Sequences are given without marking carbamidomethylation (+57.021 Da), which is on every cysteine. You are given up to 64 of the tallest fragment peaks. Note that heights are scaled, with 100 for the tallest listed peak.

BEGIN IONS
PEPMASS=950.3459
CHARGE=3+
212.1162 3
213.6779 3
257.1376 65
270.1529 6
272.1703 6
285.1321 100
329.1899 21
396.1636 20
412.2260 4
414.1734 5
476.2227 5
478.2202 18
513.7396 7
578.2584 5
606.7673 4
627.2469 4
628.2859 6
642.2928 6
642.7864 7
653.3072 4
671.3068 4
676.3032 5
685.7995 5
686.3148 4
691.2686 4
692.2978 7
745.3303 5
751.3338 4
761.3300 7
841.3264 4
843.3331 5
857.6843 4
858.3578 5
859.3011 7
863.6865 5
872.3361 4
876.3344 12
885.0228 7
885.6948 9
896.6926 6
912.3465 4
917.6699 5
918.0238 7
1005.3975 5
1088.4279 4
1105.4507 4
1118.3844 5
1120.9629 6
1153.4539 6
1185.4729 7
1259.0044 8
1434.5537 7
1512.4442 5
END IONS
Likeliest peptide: HFES(+79.97)TGRASAEGASMM(+15.99)EDS(+79.97)SEM(+15.99)GPR (65%); else HFESTGRAS(+79.97)AEGASM(+15.99)MEDS(+79.97)SEM(+15.99)GPR (15%); else HFES(+79.97)TGRASAEGASM(+15.99)MEDS(+79.97)SEM(+15.99)GPR (10%)
Positional isomers that this scan does not fully resolve.
Marked peaks for the leading candidate:
b_2 285.1321
a_2 257.1376
y_3 329.1899
b_3-18 396.1636
b_9-98(2+) 478.2202
y_8-98 876.3344
y_7-98 761.3300
y_6 692.2978
b_10-98(2+) 513.7396
y_7 859.3011
b_13-98(2+)+i 642.7864
y_2 272.1703
b_13-98(2+) 642.2928
y_4 476.2227
prec-98(3+) 917.6699
b_3 414.1734
b_14-98(2+) 685.7995
y_9-98 1005.3975
b_11-98(2+) 578.2584
b_11(2+) 627.2469
b_13(2+) 691.2686
b_12-98(2+) 606.7673
y_4-64 412.2260
b_15-98(2+) 751.3338

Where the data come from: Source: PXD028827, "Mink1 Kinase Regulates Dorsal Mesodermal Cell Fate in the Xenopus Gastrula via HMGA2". Material from Xenopus tropicalis was analysed. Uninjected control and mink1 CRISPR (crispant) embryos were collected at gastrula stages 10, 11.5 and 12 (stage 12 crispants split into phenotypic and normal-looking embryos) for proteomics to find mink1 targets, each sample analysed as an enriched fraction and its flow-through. The sample: material: whole embryo lysate, soluble fraction; genotype: mink1 crispant; treatment: Cas9 with mink1 sgRNA injection; time: stage 11.5. Recorded on LTQ Orbitrap Elite.